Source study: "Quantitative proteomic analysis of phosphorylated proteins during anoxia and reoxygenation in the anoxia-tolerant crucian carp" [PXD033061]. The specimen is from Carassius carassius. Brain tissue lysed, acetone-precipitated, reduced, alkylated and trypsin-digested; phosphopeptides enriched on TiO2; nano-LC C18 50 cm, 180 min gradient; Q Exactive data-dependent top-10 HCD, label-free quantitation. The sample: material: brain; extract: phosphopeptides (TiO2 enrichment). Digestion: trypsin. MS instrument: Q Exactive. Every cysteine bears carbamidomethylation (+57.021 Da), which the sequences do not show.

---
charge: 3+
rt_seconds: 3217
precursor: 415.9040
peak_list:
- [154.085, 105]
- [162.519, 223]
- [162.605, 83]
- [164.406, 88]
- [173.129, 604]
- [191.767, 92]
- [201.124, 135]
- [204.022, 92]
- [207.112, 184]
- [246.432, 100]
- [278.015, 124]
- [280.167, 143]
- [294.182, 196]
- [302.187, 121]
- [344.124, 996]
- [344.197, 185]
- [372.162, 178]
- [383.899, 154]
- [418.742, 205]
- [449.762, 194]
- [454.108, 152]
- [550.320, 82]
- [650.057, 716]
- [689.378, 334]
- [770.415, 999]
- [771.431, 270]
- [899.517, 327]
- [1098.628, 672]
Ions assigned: a2+ (207.112) | y2+ (294.182) | y7++ (449.762) | y6+ (770.415) | y9+ (1098.628)
Proposed sequence: FSLKNSFKFK
Estimated probability: 90%
Also possible: nothing close
Modifications: none; Chemical formula: C61H92N14O14; Calculated mass: 1244.6917 Da; Matched intensity: 29%; Cleavages seen: 4 of 9; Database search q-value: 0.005; Neutral mass: 1244.690 Da; Order not shown by the fragments: S2-L3, N5-K8, F9-K10